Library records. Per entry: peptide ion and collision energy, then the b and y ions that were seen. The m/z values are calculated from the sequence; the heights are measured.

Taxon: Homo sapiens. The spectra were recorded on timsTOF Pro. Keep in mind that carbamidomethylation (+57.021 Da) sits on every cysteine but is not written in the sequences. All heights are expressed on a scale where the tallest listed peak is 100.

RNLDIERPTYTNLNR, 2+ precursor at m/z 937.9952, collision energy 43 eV
(271.151, 83) b2
(499.262, 100) b4
(617.337, 17) y5
(741.389, 56) b6
(978.500, 81) y8
(1134.601, 44) y9
(1376.728, 93) y11

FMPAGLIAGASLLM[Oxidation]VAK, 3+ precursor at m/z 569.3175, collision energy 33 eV
(464.254, 35) y4
(504.228, 31) b5
(577.338, 100) y5
(617.312, 33) b6
(690.422, 14) y6
(730.396, 22) b7
(777.454, 52) y7
(848.491, 15) y8
(858.454, 28) b9
(905.512, 26) y9
(976.550, 34) y10

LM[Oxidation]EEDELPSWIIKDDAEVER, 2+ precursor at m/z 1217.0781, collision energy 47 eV
(304.162, 65) y2
(390.169, 72) b3
(603.310, 89) y5
(634.239, 35) b5
(718.337, 79) y6
(763.281, 100) b6
(961.458, 46) y8
(1074.543, 31) y9
(1187.627, 46) y10
(1460.738, 38) y12
(1557.791, 32) y13